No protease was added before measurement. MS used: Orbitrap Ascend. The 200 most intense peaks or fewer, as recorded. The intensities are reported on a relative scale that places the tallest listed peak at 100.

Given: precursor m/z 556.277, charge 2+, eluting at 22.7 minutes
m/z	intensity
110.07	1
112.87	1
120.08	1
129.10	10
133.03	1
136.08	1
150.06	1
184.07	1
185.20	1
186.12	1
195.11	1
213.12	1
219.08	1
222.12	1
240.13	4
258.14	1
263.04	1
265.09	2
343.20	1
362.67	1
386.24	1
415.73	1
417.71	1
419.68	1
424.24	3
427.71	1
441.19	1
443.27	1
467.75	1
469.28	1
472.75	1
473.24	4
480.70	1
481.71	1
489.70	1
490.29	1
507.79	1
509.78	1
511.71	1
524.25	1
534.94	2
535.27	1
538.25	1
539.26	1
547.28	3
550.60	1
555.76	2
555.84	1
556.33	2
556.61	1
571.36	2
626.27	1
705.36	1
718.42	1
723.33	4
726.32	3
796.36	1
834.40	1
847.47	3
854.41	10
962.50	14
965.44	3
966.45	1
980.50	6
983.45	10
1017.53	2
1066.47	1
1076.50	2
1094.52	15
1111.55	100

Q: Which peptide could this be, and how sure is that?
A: KEKGKFEDM (prob. 99%)

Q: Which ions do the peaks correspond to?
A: 120.08 -> imm F, 150.06 -> y1, 240.13 -> b2-H2O, 258.14 -> b2, 265.09 -> y2, 386.24 -> b3, 415.73 -> b7-NH3²⁺, 424.24 -> b7²⁺, 427.71 -> y7²⁺, 443.27 -> b4, 472.75 -> b8-H2O²⁺, 473.24 -> b8-NH3²⁺, 547.28 -> parent-H2O²⁺, 571.36 -> b5, 718.42 -> b6, 726.32 -> y6, 847.47 -> b7, 854.41 -> y7, 962.50 -> b8, 965.44 -> y8-H2O, 966.45 -> y8-H2O M+1, 983.45 -> y8, 1111.55 -> parent

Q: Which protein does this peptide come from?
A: High mobility group protein B1 (HMGB1, P09429), residues 55 to 63; the same sequence is also encoded elsewhere (other genes: 2).